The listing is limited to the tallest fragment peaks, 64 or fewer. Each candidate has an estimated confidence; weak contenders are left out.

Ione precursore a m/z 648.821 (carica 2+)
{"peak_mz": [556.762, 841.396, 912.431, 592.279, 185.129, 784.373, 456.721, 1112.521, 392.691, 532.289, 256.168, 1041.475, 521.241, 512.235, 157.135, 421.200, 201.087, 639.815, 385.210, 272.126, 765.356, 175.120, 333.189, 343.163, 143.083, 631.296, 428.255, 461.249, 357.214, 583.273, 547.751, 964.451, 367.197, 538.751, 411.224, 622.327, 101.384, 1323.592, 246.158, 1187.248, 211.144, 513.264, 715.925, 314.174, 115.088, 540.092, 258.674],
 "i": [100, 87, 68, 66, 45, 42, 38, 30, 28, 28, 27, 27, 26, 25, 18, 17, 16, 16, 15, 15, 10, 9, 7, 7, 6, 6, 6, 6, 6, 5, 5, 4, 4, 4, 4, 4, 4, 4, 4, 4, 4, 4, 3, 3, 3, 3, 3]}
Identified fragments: 175.120: y1; 246.158: y2; 333.189: y3; 461.249: y4; 532.289: y5; 784.373: y7; 392.691: y7^2; 841.396: y8; 421.200: y8^2; 912.431: y9; 456.721: y9^2; 1041.475: y10; 521.241: y10^2; 1112.521: y11; 556.762: y11^2; 592.279: y12^2; 185.129: b2; 256.168: b3; 385.210: b4; 513.264: b6; 765.356: b8; 964.451: b10; 512.235: y10-H2O^2; 547.751: y11-H2O^2; 583.273: y12-H2O^2; 367.197: b4-H2O; 157.135: a2; 357.214: a4; 639.815: p-H2O^2; 115.088: int. AA-CO; 143.083: int. AA; 201.087: int. AE; 272.126: int. AAE; 343.163: int. AAEA
Ranked matches: {"LAAEAGHDAQSAR": 0.99}
PTMs: none | Precursor neutral mass: 1295.627 Da | Stretches of unproven order: H7-D8

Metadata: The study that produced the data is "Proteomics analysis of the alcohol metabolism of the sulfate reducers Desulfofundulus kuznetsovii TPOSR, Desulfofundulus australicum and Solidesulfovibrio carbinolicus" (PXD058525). Sample details: material: cells; genotype: wild type; treatment: electron donor: methanol; dose: 20 mM; medium: sulfate basal medium with cobalt and vitamin B12; time: mid-exponential phase. Proteins were subjected to digestion with trypsin. Acquired on Orbitrap Exploris 480 with HCD.